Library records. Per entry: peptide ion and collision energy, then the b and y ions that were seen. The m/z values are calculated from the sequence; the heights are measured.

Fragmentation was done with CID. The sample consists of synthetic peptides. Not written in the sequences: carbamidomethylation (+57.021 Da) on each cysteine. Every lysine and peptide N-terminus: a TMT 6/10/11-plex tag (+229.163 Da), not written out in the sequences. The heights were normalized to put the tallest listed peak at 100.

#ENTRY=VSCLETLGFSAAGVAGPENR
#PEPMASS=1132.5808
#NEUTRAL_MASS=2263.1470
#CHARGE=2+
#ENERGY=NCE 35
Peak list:
1232.602|100%[y13]  818.428|62%[b5]  1446.734|49%[y15]  919.476|45%[b6]  1032.560|43%[b7]  1028.512|42%[y11]  1089.581|32%[b8]  1345.686|30%[y14]
799.406|27%[y8]  1935.923|26%[y19]  1236.650|25%[b9]  643.316|24%[y6]  870.443|23%[y9]  1575.776|22%[y16]  1175.580|21%[y12]  1621.846|21%[b14]
576.301|20%[b3]  941.480|20%[y10]  689.385|19%[b4]  1465.756|18%[b12]  572.279|17%[y5]  1323.682|16%[b10]  1692.883|16%[b15]  1522.777|11%[b13]
1394.719|9%[b11]  1688.860|9%[y17]  742.384|8%[y7]  1848.891|7%[y18]  416.271|6%[b2]  515.257|6%[y4]  329.239|5%[b1]  1749.904|5%[b16]
1976.000|5%[b18]  616.805|2%[y13^2+]  788.392|2%[y16^2+]  924.949|2%[y18^2+]  968.465|2%[y19^2+]  471.244|1%[y10^2+]  844.934|1%[y17^2+]
END

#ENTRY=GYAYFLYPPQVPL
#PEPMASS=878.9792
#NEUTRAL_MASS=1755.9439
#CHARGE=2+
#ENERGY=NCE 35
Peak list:
650.387|100%[y6]  1107.571|74%[b7]  813.451|18%[y7]  944.508|10%[b6]  1528.804|5%[b11]  328.223|2%[y3]  684.355|2%[b4]  831.424|2%[b5]
926.535|1%[y8]  1073.603|1%[y9]
END

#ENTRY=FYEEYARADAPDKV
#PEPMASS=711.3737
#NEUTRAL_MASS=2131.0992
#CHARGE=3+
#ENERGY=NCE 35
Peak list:
687.830|100%[b9^2+]  829.388|42%[b12^2+]  758.461|29%[y5]  475.344|25%[y2]  667.867|12%[y10^2+]  798.387|12%[b4]  594.798|9%[b7^2+]  669.345|9%[b3]
732.388|8%[y11^2+]  878.441|8%[y13^2+]  961.450|6%[b5]  723.349|5%[b10^2+]  630.317|4%[b8^2+]  944.525|4%[y7]  377.239|3%[b1]  540.302|3%[b2]
1032.488|3%[b6]  590.371|2%[y3]  796.910|2%[y12^2+]  873.488|2%[y6]  1374.653|2%[b9]  344.216|1%[y4^2+]  771.875|1%[b11^2+]
END

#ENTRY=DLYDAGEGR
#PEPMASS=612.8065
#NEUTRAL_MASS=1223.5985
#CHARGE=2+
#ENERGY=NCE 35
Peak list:
489.242|100%[y5]  736.371|86%[b4]  993.473|26%[b7]  232.140|22%[y2]  345.197|16%[b1]  880.416|13%[y8]  458.281|9%[b2]  864.430|8%[b6]
621.345|7%[b3]  807.409|7%[b5]  767.332|6%[y7]  604.269|4%[y6]  1050.494|4%[b8]  418.204|2%[y4]
END

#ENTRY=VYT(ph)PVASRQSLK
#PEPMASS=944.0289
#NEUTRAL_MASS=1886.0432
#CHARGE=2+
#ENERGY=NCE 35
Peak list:
1214.742|100%[y9]  756.395|26%[b11^2+]  576.392|21%[y3]  376.276|18%[y1]  869.437|11%[b5]  489.360|10%[y2]  492.302|9%[b2]  1018.621|8%[y7]
779.913|7%[y11^2+]  607.875|6%[y9^2+]  770.369|6%[b4]  860.552|6%[y5]  329.239|5%[b1]  559.348|5%[y8^2+]  592.307|5%[b8^2+]  699.853|5%[b10^2+]
673.316|4%[b3]  698.382|4%[y10^2+]  474.295|3%[y6^2+]  704.450|3%[y4]  1183.607|2%[b8]  1511.782|2%[b11]  509.814|1%[y7^2+]  656.337|1%[b9^2+]
947.584|1%[y6]  1027.506|1%[b7]  1311.666|1%[b9]
END

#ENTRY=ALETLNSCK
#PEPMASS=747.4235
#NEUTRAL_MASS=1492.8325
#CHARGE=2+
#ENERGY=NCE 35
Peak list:
951.513|100%[y6]  543.334|84%[b3]  737.381|78%[y4]  1080.556|57%[y7]  1193.640|50%[y8]  644.382|49%[b4]  623.338|44%[y3]  850.465|42%[y5]
871.509|38%[b6]  301.207|37%[b1]  414.291|34%[b2]  536.306|26%[y2]  376.276|22%[y1]  757.466|21%[b5]  958.541|17%[b7]  1118.571|12%[b8]
END

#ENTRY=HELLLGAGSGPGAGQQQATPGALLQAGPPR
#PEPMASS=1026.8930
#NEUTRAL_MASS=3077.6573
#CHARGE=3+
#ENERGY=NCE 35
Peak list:
1076.621|100%[y11]  1002.029|52%[b19^2+]  951.505|31%[b18^2+]  1177.669|25%[y12]  1355.727|24%[b27^2+]  851.510|23%[y8]  1327.217|21%[b26^2+]  915.987|19%[b17^2+]
1248.706|17%[y13]  1291.698|17%[b25^2+]  958.011|15%[y20^2+]  835.524|14%[b5]  979.568|14%[y10]  1227.669|14%[b24^2+]  963.582|13%[b7]  1114.585|13%[b22^2+]
1164.657|12%[b10]  625.342|11%[y6]  738.426|10%[y7]  1376.765|10%[y14]  426.246|9%[y4]  787.928|9%[b15^2+]  497.283|8%[y5]  722.440|8%[b4]
986.522|8%[y21^2+]  1107.636|8%[b9]  1122.578|8%[y25^2+]  1171.127|8%[b23^2+]  1389.769|8%[b13]  538.814|6%[y11^2+]  695.388|6%[b13^2+]  1058.548|6%[y23^2+]
1356.725|6%[y29^2+]  369.224|5%[y3]  609.356|5%[b3]  659.869|4%[b12^2+]  723.899|4%[b14^2+]  845.455|4%[y17^2+]  892.545|4%[b6]  1292.204|4%[y28^2+]
1504.823|4%[y15]  1574.849|4%[b15]  922.547|3%[y9]  1179.120|3%[y26^2+]  1318.732|3%[b12]  1446.790|3%[b14]  1689.903|3%[y17]  496.272|2%[b2]
589.338|2%[y12^2+]  1050.555|2%[b20^2+]  1094.067|2%[y24^2+]  1235.662|2%[y27^2+]  1702.907|2%[b16]  367.229|1%[b1]  446.776|1%[b6^2+]  582.832|1%[b10^2+]
688.886|1%[y14^2+]  752.915|1%[y15^2+]  816.944|1%[y16^2+]  880.974|1%[y18^2+]  1452.780|1%[b29^2+]
END